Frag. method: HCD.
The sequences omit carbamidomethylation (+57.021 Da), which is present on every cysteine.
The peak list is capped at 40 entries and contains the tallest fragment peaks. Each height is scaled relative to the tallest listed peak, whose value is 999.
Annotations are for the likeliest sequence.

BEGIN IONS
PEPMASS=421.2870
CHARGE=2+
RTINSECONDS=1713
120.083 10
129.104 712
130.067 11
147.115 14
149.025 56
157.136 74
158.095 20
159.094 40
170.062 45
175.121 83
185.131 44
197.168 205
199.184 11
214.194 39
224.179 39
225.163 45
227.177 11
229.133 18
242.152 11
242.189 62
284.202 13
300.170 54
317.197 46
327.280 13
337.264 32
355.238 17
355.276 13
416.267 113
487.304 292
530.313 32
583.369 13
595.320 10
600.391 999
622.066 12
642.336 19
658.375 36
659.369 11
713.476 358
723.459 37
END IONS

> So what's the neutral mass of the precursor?
Mass (neutral) 840.559 Da, computed as (m/z − 1.00728) × 2.

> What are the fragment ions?
| m/z | ion |
|---|---|
| 600.391 | y6 |
| 713.476 | y7 |
| 487.304 | y5 |
| 416.267 | y4 |
| 175.121 | y1 |
| 157.136 | int LA-CO |
| 242.189 | b2 |
| 300.170 | y3-NH3 |
| 317.197 | y3 |
| 225.163 | b2-NH3 |
| 185.131 | int LA |
| 214.194 | a2 |
| 224.179 | b2-H2O |
| 337.264 | b3-H2O |
| 158.095 | y1-NH3 |
| 229.133 | y2-NH3 |
| 355.238 | int LAVA |
| 355.276 | b3 |
| 284.202 | int LAV |
| 327.280 | a3 |
| 583.369 | y6-NH3 |
| 227.177 | int IL |
| 199.184 | int IL-CO |
| 242.152 | int AVA |

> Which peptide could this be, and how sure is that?
KILAVAAR
Certainty: high, 99%
Alternatives: none close

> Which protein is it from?
Tyrosine aminotransferase (TAT, P17735), residues 232 to 239.

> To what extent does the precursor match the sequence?
The theoretical value, m/z 421.2845, yields a relative error of +5.8 ppm.